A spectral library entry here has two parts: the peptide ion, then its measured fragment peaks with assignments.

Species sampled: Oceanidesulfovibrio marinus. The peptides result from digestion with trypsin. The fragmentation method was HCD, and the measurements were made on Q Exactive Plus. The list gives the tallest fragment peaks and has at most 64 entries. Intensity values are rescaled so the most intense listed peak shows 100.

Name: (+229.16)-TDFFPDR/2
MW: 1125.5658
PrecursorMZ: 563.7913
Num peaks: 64
110.072 12
120.081 12 immonium F
136.075 5
140.832 14
140.839 13
158.092 5 y1-NH3
159.091 4
173.149 7
175.119 67 y1
175.156 5
176.159 9
186.153 4
188.159 6
213.087 3
230.170 100 tag ion
230.183 4
248.180 8
273.119 4 y2-NH3
294.181 3
301.666 5
331.217 20 b1
359.212 52
370.172 16 y3-NH3
376.275 41
387.198 4 y3
444.301 5
445.304 6
446.244 25 b2
472.297 23
473.298 24
489.359 5
505.315 10
506.321 12
531.792 5
554.341 13
593.314 15 b3
619.364 5
620.369 8
621.371 10
652.386 12
653.389 27
675.439 4
681.334 20 y5
701.438 3
712.387 6 a4
740.380 17 b4
749.408 10
750.414 15
765.470 5
766.477 13
767.409 4
767.482 24
768.414 8
878.507 3
895.516 7
896.519 20
897.410 4
950.534 6
952.460 13 b6
966.553 15
967.555 71
969.448 12
970.563 64
972.456 4
Estimated confidence: 95%

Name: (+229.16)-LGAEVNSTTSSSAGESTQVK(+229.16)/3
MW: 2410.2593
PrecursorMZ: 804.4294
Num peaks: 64
159.076 4 int(SA)
171.076 8 int(ST-H2O)
187.071 6 int(GE)
189.087 6 int(ST)
214.118 4 int(VN)
230.170 8 tag ion
244.092 4
254.112 4
255.145 9
258.107 7 int(GAE)
272.170 5
317.144 4 int(STQ)
327.128 5
345.140 5 int(SAGE)
350.215 7
375.270 4
376.275 100 y1
407.235 7
441.747 10
450.752 14
471.310 6 b3
475.343 75 y2
483.265 18
486.303 40
492.272 19
524.785 6
533.789 28
542.795 53
577.305 12
586.311 30
586.372 5 y3-NH3
600.355 23 b4
603.402 29 y3
611.814 5
664.336 5
699.423 26 b5
704.449 30 y4
708.859 5
755.462 8
770.069 20
772.921 4
782.390 17
791.482 37 y5
795.394 8
796.382 4
813.466 22 b6
882.490 6 b7-H2O
900.498 15 b7
910.430 6
920.526 11 y6
959.538 5 y7-H2O
977.546 43 y7
983.539 6 b8-H2O
1001.544 17 b8
1048.583 13 y8
1084.576 4 b9-H2O
1102.594 15 b9
1122.503 28
1135.612 10 y9
1189.627 9 b10
1222.634 5
1276.656 6 b11
1309.667 5 y11
1363.691 6 b12
Estimated confidence: 99%

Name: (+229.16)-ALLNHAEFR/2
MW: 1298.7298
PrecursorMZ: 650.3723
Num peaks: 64
110.071 18 immonium H
112.087 6 immonium R-NH3
113.071 5
120.081 6 immonium F
136.075 4
158.092 9 y1-NH3
159.133 4
162.588 7
162.597 6
162.722 3
173.149 3
175.119 50 y1
176.160 4
188.160 3
221.302 4
221.312 3
230.170 52 tag ion
248.180 9
262.154 3
273.212 15 a1
301.207 35 b1
305.160 7 y2-NH3
322.187 100 y2
355.069 5
359.028 12
375.744 5
376.275 12
381.227 3 b5-NH3^2
386.296 5 a2
389.741 25 b5^2
414.290 24 b2
425.260 20 b6^2
451.229 5 y3
465.711 12
475.784 5
481.269 5 b7-NH3^2
489.782 33 b7^2
505.318 5
522.265 10 y4
527.375 17 b3
544.402 5
549.317 5
563.317 12 b8^2
611.349 3
620.356 13
634.362 4
641.363 13 precursor-H2O^2
641.419 23 b4
641.860 40 precursor-NH3^2
659.327 9 y5
750.482 4 a5
756.343 4 y6-NH3
773.371 13 y6
778.475 14 b5
849.513 10 b6
886.452 13 y7
978.557 32 b7
999.537 19 y8
1070.573 12
1124.592 4
1125.617 8 b8
1141.610 26
1142.610 42
1145.618 26
Estimated confidence: 99%

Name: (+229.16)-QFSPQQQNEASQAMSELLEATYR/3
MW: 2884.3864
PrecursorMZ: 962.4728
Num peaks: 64
101.071 12 immonium Q
175.119 20 y1
200.103 5 int(QA)
216.098 14 int(SQ)
226.082 9 int(NE-H2O)
226.119 12 int(PQ)
230.170 5 tag ion
240.098 4
243.109 7 int(QN)
244.093 18 int(NE)
257.124 8 int(QQ)
269.124 5 int(ASQ-H2O)
270.109 4
287.135 14 int(ASQ)
297.119 5 int(NEA-H2O)
315.130 14 int(NEA)
338.182 22 y2
354.141 7 int(QNE-H2O)
354.177 11 int(PQQ)
355.124 5
358.173 5 int(ASQA)
358.229 16 b1
372.151 7 int(QNE)
376.275 5
409.224 6
439.230 34 y3
473.253 10
483.182 4
505.297 28 b2
510.267 48 y4
537.283 11
564.335 4 a3
574.320 8 b3-H2O
585.791 6
592.329 100 b3
594.300 11
639.310 44 y5
649.820 4
650.313 13
658.826 67
685.832 9
694.344 9
725.319 4 int(PQQQNE)
752.394 32 y6
789.446 6 a5
817.441 48 b5
828.405 7
828.899 15
837.408 49
865.478 24 y7
917.506 4 a6
945.500 37 b6
994.521 17 y8
1073.558 28 b7
1081.554 42 y9
1187.601 10 b8
1212.594 44 y10
1283.631 32 y11
1316.646 12 b9
1387.681 11 b10
1411.691 10 y12
1474.716 6 b11
1498.722 18 y13
1569.755 9 y14
Estimated confidence: 99%